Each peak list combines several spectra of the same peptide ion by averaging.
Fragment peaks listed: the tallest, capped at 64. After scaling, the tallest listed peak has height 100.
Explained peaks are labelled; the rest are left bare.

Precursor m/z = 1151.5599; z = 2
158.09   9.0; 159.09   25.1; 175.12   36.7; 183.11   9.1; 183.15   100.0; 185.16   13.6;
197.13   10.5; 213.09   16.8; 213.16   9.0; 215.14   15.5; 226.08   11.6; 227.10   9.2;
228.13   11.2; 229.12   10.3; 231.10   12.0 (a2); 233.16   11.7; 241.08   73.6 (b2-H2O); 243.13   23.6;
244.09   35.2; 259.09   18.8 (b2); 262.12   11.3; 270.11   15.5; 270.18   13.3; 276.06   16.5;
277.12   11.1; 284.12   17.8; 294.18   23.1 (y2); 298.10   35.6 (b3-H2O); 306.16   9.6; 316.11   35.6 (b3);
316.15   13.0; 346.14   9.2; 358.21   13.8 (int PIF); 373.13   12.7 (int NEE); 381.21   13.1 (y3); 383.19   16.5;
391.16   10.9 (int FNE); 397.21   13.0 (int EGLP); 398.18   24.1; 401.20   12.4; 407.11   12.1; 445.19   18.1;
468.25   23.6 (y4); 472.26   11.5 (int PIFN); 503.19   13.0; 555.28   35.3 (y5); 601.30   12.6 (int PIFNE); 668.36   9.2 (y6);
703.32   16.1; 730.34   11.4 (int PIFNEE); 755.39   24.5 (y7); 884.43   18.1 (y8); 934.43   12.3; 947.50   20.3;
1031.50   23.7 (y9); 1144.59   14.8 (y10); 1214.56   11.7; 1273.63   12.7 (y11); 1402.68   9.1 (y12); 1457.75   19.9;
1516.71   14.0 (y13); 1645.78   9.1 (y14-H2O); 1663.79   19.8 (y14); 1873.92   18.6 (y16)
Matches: {"EEGLPIFNEELFESISSSFK": "99%"}
PTMs: none; Calculated monoisotopic mass: 2301.1053 Da; Bonds covered: 16 of 19

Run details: The sample material stems from Escherichia coli. Precursors were fragmented using HCD.